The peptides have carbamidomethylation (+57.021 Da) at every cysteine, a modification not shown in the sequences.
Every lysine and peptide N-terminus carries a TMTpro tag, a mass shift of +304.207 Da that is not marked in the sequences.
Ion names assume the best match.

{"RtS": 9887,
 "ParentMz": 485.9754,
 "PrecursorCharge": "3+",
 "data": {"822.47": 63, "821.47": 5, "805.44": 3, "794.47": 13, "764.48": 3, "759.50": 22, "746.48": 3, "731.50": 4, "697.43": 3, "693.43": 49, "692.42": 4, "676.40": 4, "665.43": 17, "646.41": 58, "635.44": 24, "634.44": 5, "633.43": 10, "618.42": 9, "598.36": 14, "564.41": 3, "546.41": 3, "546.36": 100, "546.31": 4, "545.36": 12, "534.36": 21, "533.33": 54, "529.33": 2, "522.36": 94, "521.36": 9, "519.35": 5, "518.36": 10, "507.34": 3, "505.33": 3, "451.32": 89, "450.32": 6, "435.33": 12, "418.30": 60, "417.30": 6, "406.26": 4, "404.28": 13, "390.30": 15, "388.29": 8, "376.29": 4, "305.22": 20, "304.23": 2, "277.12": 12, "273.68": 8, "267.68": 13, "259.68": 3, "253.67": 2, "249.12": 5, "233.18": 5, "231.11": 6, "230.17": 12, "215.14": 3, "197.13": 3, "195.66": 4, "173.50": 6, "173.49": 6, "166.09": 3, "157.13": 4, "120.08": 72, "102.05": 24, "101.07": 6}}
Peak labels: 451.32 [y(1)], 598.36 [y(2)], 697.43 [y(3)], 404.28 [b(1)], 533.33 [b(2)], 646.41 [b(3)], 759.50 [b(4)], 534.36 [y(2)-CH4SO], 633.43 [y(3)-CH4SO], 376.29 [a(1)], 505.33 [a(2)], 618.42 [a(3)], 731.50 [a(4)], 102.05 [imm E], 305.22 [tag ion]
Likeliest peptide: VELLVM[Oxidation]K (prob. 99%)
Elemental formula: C54[13C]14H120N10[15N]4O17S
Bond coverage: 6 of 6
Source protein: 26S proteasome non-ATPase regulatory subunit 13 (Psmd13, Q9WVJ2)
Protein positions: 307-313
Measured neutral mass: 1454.904 Da
Order not shown by the fragments: none

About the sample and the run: Sample source (organism): Mus musculus. Digestion enzyme: trypsin. The instrument in this experiment was Orbitrap Fusion; ions were fragmented by HCD.